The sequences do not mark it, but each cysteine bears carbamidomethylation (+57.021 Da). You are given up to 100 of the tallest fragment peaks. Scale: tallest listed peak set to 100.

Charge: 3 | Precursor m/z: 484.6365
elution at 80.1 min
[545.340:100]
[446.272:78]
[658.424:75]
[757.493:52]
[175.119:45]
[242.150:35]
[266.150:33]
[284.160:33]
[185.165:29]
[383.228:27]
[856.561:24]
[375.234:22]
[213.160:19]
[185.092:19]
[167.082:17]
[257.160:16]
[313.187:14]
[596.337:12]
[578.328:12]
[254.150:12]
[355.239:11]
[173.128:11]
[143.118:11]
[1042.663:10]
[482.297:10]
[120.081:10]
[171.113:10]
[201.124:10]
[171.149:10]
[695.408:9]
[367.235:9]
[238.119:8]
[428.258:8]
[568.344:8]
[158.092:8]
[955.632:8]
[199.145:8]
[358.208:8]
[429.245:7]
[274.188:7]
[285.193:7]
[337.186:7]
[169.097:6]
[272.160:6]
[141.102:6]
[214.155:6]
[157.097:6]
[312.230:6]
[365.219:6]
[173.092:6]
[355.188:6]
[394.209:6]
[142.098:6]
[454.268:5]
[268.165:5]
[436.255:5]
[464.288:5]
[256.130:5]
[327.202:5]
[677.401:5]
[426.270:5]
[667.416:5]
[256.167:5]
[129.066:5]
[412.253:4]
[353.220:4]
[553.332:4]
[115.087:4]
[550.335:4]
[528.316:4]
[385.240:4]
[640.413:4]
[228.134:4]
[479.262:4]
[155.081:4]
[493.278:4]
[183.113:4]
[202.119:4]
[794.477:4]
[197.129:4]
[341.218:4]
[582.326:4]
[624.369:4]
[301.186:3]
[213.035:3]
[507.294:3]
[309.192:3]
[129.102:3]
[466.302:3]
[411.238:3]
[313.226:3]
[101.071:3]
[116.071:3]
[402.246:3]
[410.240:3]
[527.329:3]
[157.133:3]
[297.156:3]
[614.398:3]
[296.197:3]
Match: AGIAPSVVVIVATVR, 0.99
Chemical formula: C66H118N18O18
Precursor error: +0.4 ppm
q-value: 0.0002
Stretches of unproven order: A1-G2
Assignments: [(545.34, "y5"), (446.27, "y4"), (658.42, "y6"), (757.49, "y7"), (175.12, "y1"), (242.15, "b3"), (266.15, "int PSV-H2O"), (284.16, "int PSV"), (185.17, "int VI-CO"), (383.23, "int PSVV"), (856.56, "y8"), (375.23, "y3"), (213.16, "int VI"), (185.09, "int PS"), (167.08, "int PS-H2O"), (257.16, "y2-NH3"), (313.19, "b4"), (596.34, "b7"), (578.33, "b7-H2O"), (254.15, "int VAT-H2O"), (173.13, "int TV-CO"), (143.12, "int GI-CO"), (1042.66, "y10"), (482.30, "int PSVVV"), (171.11, "int GI"), (201.12, "int TV"), (171.15, "int VV-CO"), (695.41, "b8"), (238.12, "int APS-H2O"), (428.26, "y4-H2O"), (568.34, "a7"), (158.09, "y1-NH3"), (955.63, "y9"), (199.15, "int VV"), (358.21, "y3-NH3"), (429.25, "y4-NH3"), (274.19, "y2"), (285.19, "a4"), (169.10, "int AP"), (272.16, "int VAT"), (141.10, "int AP-CO"), (214.16, "a3"), (157.10, "int PS-CO"), (312.23, "int VVI"), (173.09, "int AT"), (256.13, "int APS"), (677.40, "b8-H2O"), (667.42, "a8"), (129.07, "b2"), (528.32, "y5-NH3"), (640.41, "y6-H2O"), (479.26, "b6-H2O"), (155.08, "int AT-H2O"), (183.11, "int TV-H2O"), (794.48, "b9"), (101.07, "a2"), (410.24, "b5"), (527.33, "y5-H2O")]

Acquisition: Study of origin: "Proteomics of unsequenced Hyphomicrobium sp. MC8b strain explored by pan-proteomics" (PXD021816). The specimen is from Hyphomicrobium sp. MC8b. Experimental condition: strain: MC8b; material: cells; medium: mineral minimal medium; time: exponential phase; genome: PRJEB40967. Enzyme: trypsin. Acquired on Q Exactive HF.